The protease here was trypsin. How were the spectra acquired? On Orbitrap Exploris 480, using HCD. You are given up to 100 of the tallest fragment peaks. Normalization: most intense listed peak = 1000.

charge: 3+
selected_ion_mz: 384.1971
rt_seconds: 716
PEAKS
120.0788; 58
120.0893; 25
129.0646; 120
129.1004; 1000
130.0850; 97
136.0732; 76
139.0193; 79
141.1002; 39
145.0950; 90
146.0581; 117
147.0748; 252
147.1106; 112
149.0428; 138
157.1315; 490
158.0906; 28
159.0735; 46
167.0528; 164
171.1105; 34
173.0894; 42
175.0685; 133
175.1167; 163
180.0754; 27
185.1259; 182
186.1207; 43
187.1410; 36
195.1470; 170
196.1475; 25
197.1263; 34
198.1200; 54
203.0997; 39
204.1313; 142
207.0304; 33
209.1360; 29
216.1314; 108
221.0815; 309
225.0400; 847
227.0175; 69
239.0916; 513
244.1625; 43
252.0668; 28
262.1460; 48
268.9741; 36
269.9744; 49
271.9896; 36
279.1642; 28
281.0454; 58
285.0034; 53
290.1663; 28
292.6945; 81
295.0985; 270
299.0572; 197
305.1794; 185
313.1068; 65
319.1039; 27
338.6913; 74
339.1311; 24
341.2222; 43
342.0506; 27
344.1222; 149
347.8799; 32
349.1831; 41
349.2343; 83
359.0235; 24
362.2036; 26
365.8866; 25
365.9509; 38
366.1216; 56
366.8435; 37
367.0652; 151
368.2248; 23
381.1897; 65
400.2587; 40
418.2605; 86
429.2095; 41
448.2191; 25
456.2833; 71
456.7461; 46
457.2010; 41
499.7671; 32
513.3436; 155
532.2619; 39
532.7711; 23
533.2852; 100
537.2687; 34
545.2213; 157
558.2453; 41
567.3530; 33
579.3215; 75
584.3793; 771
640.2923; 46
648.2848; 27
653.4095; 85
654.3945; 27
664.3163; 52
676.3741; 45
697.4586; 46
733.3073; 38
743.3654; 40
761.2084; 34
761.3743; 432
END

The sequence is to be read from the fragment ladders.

The precursor appears at m/z 384.1971 with charge 3+; its neutral mass is 1149.569 Da.

y ladder from the C-terminus, baseline water + proton = 19.018:
y1 147.1106: +128.0928 = K
y2 204.1313: +57.0207 = G
y3 305.1794: +101.0481 = T
y4 418.2605: +113.0811 = L/I
y5 533.2852: +115.0247 = D
y7 761.3743: +228.0891 = a gap consistent with M + P, or N + N
From the final y ion to the whole peptide (MH+): 389.20 = residues left unassigned

b-ion ladder, read starting at the N-terminus, from a single proton (1.007):
b2 175.0685: +174.0612 = tentatively S + S
b? 733.3073: +558.2388 = residues left unassigned

Joining the ladders at b 175.0685 and y 761.3743: 215.14 = a gap consistent with K + S

Sequence with mass gaps: <174.0612><215.14><228.0891>DLTGK. Mass does not tell L from I, so L stands for either.

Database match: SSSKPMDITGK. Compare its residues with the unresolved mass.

SS accounts for the 174.0612 gap (calc. 174.064).
SK accounts for the 215.14 gap (calc. 215.127).
PM accounts for the 228.0891 gap (calc. 228.093).
Calculated mass 1149.570 Da; observed 1149.569 Da.

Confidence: 0.99
What each peak is:
129.10,y1-H2O
761.37,y7
147.07,a2
305.18,y3
204.13,y2
175.07,b2
147.11,y1
533.29,y5
130.09,y1-NH3
418.26,y4
381.19,y7++
186.12,y2-H2O
743.37,y7-H2O
733.31,b7